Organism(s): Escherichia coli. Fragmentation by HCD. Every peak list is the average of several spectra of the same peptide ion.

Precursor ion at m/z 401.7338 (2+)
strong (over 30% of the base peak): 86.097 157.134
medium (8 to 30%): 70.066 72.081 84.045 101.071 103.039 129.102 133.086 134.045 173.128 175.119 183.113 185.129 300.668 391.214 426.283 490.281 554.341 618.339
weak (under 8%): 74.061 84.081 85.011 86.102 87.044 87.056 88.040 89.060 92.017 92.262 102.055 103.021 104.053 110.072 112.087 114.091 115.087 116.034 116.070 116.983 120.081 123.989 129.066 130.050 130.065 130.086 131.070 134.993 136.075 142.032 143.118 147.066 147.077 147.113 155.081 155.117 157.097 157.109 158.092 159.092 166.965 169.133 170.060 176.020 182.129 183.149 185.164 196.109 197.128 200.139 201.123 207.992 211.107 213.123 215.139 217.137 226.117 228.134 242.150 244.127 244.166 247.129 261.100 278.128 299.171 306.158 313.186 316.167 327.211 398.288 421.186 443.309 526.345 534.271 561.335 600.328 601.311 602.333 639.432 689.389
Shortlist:
1. AIQVLCR (99%)
Mods: none
Formula: C34H63N11O9S
Calculated mass: 801.4531 Da
Intensity explained: 53%
Bond coverage: 5 of 6
Protein: ATP-dependent Clp protease ATP-binding subunit ClpA (clpA, P0ABH9)
Taxon: Escherichia coli
Order not fixed by the main ion series: A1-I2
Labelled peaks: Imm-V = 72.081, Imm-Q-NH3 = 84.045, Imm-L/I = 86.097, Imm-Q = 101.071, Imm-R-NH3 = 112.087, y(1)-H2O = 157.109, a(2) = 157.134, y(1)-NH3 = 158.092, y(1) = 175.119, b(2) = 185.129, internal-QV-CO = 200.139, internal-QV = 228.134, internal-IQ = 242.150, y(2)-NH3 = 261.100, y(2) = 278.128, b(3) = 313.186, internal-VLC = 316.167, y(3) = 391.214, y(4) = 490.281, y(5)-NH3 = 601.311, y(5) = 618.339